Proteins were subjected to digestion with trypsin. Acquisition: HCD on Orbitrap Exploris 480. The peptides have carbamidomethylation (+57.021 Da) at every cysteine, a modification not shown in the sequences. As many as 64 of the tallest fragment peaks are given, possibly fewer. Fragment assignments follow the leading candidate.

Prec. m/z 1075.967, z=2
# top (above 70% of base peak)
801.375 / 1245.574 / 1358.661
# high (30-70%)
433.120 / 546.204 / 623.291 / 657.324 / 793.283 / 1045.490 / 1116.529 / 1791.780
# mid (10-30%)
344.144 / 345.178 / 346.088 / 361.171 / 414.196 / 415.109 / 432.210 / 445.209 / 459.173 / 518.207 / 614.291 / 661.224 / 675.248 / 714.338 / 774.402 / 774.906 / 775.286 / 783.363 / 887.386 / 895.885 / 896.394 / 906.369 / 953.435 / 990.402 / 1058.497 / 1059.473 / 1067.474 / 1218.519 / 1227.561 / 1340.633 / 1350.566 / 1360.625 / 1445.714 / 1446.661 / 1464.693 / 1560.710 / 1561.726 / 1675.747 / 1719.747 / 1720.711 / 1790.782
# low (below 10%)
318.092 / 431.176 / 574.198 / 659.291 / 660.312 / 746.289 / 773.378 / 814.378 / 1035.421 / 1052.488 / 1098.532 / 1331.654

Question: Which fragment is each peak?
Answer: 318.092 int(SDD), 344.144 y3-NH3, 345.178 b3, 346.088 int(DDD), 361.171 y3, 414.196 b4-H2O, 431.176 int(ISDD), 432.210 b4, 433.120 int(SDDD), 445.209 int(PFAE), 459.173 y4-NH3, 574.198 y5-NH3, 614.291 b13-H2O++, 623.291 b13++, 657.324 b7, 714.338 b8, 773.378 a9, 775.286 y7-H2O, 783.363 b9-H2O, 793.283 y7, 801.375 b9, 887.386 b18-NH3++, 895.885 b18++, 896.394 b18++ M+1, 906.369 y8, 1035.421 y9, 1045.490 b11, 1067.474 precursor-NH3++, 1098.532 b12-H2O, 1116.529 b12, 1227.561 b13-H2O, 1245.574 b13, 1340.633 b14-H2O, 1350.566 y12, 1358.661 b14, 1445.714 b15, 1560.710 b16, 1561.726 b16 M+1, 1675.747 b17, 1719.747 y17, 1790.782 b18, 1791.780 b18 M+1

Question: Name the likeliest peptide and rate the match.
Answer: KTDSPGAGSPFAEISDDDIDN
Confidence: secure, 99%

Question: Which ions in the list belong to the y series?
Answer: y3, y7, y8, y9, y12 and y17.